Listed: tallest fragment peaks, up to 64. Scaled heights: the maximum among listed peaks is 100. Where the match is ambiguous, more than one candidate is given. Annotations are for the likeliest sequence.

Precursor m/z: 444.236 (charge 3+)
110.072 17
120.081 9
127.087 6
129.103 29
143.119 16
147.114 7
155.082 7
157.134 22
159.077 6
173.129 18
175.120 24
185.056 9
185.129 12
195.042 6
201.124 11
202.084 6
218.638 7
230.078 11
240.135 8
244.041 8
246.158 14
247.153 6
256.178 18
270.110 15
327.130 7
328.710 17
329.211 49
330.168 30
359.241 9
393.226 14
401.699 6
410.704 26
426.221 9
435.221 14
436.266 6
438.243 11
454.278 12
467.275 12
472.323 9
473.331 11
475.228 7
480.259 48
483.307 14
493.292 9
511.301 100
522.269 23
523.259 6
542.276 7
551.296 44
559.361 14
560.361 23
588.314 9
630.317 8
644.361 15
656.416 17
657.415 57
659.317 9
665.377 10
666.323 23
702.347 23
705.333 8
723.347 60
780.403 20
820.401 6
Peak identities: 175.120 is y1 +R; 246.158 is y2 +A; 393.226 is y3 +F; 480.259 is y4 +S; 551.296 is y5 +A; 666.323 is y6 +D; 723.347 is y7 +G; 820.401 is y8 +P; 410.704 is y8^2; 256.178 is b2 +RV; 454.278 is b4 +PT; 511.301 is b5 +G; 665.377 is b7 +PG; 780.403 is b8 +D; 426.221 is b9^2 +A; 705.333 is y7-H2O; 401.699 is y8-H2O^2; 436.266 is b4-H2O; 218.638 is b4-H2O^2; 493.292 is b5-H2O; 483.307 is a5; 127.087 is internal GP-CO; 155.082 is internal GP; 159.077 is internal TG; 270.110 is internal PGD; 120.081 is immonium F
Peptide call: RVPTGPGDASFAR (0.99)
Mods: none
Chemical formula: C57H91N19O18
Monoisotopic mass: 1329.6789 Da
Matched intensity: 48%
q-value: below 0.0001
Protein: Tol-Pal system protein TolB (tolB, Q726K4)
Protein positions: 424-436
Measured neutral mass: 1329.686 Da
Further peaks fit a co-eluting peptide: DNPSIIAR/2 at m/z 443.25, with 230.078 is b2; 327.130 is b3; 359.241 is y3; 472.323 is y4; 559.361 is y5; 656.416 is y6

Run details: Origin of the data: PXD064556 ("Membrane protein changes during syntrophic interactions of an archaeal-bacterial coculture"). Organisms in this study: Nitratidesulfovibrio vulgaris str. Hildenborough and Methanococcus maripaludis S2. Recorded for this sample: material: whole cells; medium: CCMA medium, anaerobic, 37 °C; time: stationary phase. Enzymatic digestion was performed using trypsin. Measured on Orbitrap Exploris 480 (HCD).